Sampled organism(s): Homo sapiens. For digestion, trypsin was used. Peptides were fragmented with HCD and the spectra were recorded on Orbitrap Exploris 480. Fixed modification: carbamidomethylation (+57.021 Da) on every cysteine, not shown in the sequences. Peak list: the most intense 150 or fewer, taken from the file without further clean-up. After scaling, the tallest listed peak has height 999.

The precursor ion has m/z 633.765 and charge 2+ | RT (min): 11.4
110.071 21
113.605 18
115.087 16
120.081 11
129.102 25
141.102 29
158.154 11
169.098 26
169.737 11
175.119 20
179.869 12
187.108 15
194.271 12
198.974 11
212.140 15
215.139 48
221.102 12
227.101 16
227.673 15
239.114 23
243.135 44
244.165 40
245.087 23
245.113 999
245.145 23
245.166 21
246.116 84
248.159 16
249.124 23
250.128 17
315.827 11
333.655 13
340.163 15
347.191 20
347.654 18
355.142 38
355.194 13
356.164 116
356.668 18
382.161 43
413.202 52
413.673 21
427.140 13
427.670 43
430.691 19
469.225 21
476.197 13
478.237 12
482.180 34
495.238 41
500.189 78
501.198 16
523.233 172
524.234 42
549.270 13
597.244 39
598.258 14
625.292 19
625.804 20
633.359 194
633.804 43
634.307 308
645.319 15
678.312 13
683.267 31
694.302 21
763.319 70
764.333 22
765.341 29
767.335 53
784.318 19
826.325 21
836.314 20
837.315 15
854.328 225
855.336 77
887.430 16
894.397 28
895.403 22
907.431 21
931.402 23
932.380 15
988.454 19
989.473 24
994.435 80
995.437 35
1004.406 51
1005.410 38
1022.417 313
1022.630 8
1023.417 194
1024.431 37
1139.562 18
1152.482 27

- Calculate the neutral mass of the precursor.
  The expression (m/z − 1.00728) × 2 evaluates to 1265.515 Da.

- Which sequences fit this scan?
  THTCPPCPAPE (prob. 99%)

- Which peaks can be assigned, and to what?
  {"245.11": "y2", "413.20": "y4", "767.34": "y7", "239.11": "b2", "340.16": "b3", "500.19": "b4", "597.24": "b5", "694.30": "b6", "347.65": "b6^2", "854.33": "b7", "427.67": "b7^2", "476.20": "b8^2", "1022.42": "b9", "227.10": "y2-H2O", "221.10": "b2-H2O", "482.18": "b4-H2O", "836.31": "b7-H2O", "1004.41": "b9-H2O", "141.10": "PA-CO internal", "169.10": "PA internal", "355.14": "CPP internal", "523.23": "PPCPA internal", "110.07": "imm(H)", "246.12": "y2 isotope", "524.23": "PPCPA internal isotope", "837.32": "b7-H2O isotope", "855.34": "b7 isotope", "1005.41": "b9-H2O isotope", "1023.42": "b9 isotope"}

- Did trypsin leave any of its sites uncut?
  None were missed.

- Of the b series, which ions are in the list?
  b2, b3, b4, b5, b6, b7, b8 and b9.

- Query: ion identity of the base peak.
  That peak, m/z 245.113, is y2: the last 2 residues (PE), charge 1+.